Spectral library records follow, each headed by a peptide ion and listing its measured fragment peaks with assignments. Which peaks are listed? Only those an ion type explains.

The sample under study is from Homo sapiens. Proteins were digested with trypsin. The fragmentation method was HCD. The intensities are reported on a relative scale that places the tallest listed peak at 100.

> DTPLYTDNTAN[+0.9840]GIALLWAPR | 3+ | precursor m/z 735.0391
136.076	20	immonium Y
157.134	9	internal IA-CO
159.092	64	immonium W
175.119	29	y1
183.150	11	internal PL-CO
185.129	8	internal IA
189.087	13	a2
211.145	20	internal PL
217.082	13	b2
242.151	7	internal GIA
244.094	8	internal AN[+0.9840]G
255.146	11	y2-NH3
272.172	27	y2
296.125	14	b3-H2O
314.136	10	b3
321.690	4	y5^2+
343.210	29	y3
427.219	9	b4
529.289	100	y4
590.284	12	b5
642.373	45	y5
755.458	33	y6
826.500	58	y7
996.600	12	y9
1111.631	18	y10
1264.530	4	b12
Assignment confidence: confident

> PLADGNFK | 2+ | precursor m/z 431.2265
120.081	24	immonium F
129.102	32	y1-H2O
130.086	27	y1-NH3
147.113	42	y1
183.149	100	a2
211.144	31	b2
294.181	19	y2
358.137	11	internal ADGN
397.208	5	b4
408.223	5	y3
465.248	17	y4
580.270	21	y5
651.310	95	y6
747.374	8	y7-NH3
764.393	76	y7
Assignment confidence: confident

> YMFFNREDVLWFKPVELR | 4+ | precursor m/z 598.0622
120.081	28	immonium F
136.076	78	immonium Y
159.092	35	immonium W
175.119	4	y1
267.116	72	a2
276.171	13	internal FK
288.203	20	y2
295.112	20	b2
307.186	12	y5^2+
371.235	5	y6^2+
516.315	3	y4
537.809	5	y8^2+
600.999	4	y14^3+
613.368	96	y5
650.019	5	y15^3+
699.043	100	y16^3+
741.464	28	y6
742.724	19	y17^3+
743.059	43	y17^3+ iso1
888.532	22	y7
1074.609	6	y8
1202.530	4	b9
Assignment confidence: confident

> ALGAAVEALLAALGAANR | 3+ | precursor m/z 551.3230
143.117	7	internal LG-CO
157.133	38	a2
171.113	5	internal LG
175.120	9	y1
185.128	19	b2
200.102	5	internal GAA
201.123	8	internal VE-CO
229.118	3	internal VE
242.149	14	b3
256.164	3	internal LAA
360.200	9	y3
431.236	13	y4
488.257	100	y5
601.341	28	y6
612.339	9	b7
672.379	27	y7
683.376	15	b8
725.414	9	y16-H2O^2+
743.413	29	y8
796.456	24	b9
909.534	7	b10
980.577	5	b11
Assignment confidence: confident